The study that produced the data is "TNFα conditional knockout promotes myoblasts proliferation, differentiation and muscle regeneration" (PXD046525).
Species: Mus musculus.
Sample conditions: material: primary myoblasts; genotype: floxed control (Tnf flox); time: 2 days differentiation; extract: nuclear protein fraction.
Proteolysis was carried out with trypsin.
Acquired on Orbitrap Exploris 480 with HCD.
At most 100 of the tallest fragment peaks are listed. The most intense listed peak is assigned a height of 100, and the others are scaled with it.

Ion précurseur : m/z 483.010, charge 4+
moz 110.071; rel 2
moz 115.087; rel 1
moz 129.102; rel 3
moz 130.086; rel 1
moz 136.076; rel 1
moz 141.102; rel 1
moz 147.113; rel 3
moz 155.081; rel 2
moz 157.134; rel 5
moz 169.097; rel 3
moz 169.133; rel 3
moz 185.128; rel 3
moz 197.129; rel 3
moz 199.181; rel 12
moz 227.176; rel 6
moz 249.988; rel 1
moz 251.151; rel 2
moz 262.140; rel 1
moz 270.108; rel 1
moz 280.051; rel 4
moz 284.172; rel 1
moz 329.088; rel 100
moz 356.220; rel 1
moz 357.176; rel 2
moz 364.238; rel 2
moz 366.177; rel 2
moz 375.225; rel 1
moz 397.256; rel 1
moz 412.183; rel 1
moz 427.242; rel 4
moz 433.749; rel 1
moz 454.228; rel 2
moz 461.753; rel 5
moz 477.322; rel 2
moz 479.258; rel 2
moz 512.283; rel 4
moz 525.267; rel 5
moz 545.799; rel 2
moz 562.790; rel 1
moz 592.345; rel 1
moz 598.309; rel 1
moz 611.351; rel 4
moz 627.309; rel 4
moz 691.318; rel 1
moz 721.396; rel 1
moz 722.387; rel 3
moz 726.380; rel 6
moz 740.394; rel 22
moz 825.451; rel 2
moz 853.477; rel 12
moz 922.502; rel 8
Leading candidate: HLLIQEADTTSHHLSVK [high, 90%]
Formula: C84H137N25O27
Calculated mass: 1928.0116 Da
Explained intensity: 7%
Bond coverage: 6 of 16
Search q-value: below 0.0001
Protein: A disintegrin and metalloproteinase with thrombospondin motifs 2 (Adamts2, Q8C9W3)
Precursor neutral mass: 1928.011 Da
Order not fixed by the main ion series: H1-L2, Q5-E6, D8-V16
Peak identities: immonium H (110.071); y(1)-H2O+ (129.102); y(1)-NH3+ (130.086); y(1)+ (147.113); b(2)+ (251.151); b(3)+ (364.238); b(4)+ (477.322); y(10)++ (562.790); y(11)++ (598.309)
Likely co-fragmented peptide: ILEVHIDK/2 at m/z 483.79, with b(2)+ (227.176); y(2)+ (262.140); b(3)+ (356.220); y(3)+ (375.225); y(4)+ (512.283); b(5)+ (592.345); y(5)+ (611.351); y(6)+ (740.394); y(7)+ (853.477)